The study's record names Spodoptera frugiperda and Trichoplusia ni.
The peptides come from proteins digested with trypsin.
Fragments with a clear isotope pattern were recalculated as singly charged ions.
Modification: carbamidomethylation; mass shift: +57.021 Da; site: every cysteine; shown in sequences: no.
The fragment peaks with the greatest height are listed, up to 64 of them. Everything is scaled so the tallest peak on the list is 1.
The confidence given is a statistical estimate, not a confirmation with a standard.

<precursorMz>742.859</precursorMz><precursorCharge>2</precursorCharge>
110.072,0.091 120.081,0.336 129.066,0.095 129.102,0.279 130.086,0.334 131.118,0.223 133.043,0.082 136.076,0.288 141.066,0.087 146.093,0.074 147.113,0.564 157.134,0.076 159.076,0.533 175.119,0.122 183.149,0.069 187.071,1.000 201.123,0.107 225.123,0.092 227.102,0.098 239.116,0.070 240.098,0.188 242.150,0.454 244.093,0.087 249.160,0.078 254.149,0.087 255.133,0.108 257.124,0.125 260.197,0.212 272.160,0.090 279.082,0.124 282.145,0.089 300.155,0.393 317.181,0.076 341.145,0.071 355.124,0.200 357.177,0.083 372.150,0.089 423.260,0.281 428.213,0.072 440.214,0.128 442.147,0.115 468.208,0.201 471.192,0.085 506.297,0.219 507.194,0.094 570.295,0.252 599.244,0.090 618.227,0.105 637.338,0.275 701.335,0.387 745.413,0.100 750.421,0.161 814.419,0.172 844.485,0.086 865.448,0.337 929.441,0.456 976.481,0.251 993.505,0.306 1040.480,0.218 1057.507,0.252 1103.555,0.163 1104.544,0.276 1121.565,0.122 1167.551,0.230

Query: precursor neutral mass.
1483.703 Da = 2 × (m/z − 1.00728).

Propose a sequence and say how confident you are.
1. DALQQDIMM[Oxidation]YIK (confidence 0.98)

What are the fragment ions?
129.102  y1-H2O
130.086  y1-NH3
136.076  Y immonium
147.113  y1
159.076  a2
187.071  b2
242.150  LQ internal
244.093  QD internal
257.124  QQ internal
260.197  y2
272.160  a3
279.082  MM[Oxidation] internal
282.145  b3-H2O
300.155  b3
357.177  QDI internal
372.150  QQD internal
423.260  y3
428.213  b4
442.147  MM[Oxidation]Y internal
506.297  y4-CH4SO
507.194  DIMM[Oxidation] internal
570.295  y4
637.338  y5-CH4SO
701.335  y5
750.421  y6-CH4SO
814.419  y6
865.448  y7-CH4SO
929.441  y7
993.505  y8-CH4SO
1040.480  y8-NH3
1057.507  y8
1121.565  y9-CH4SO
1167.551  y9-H2O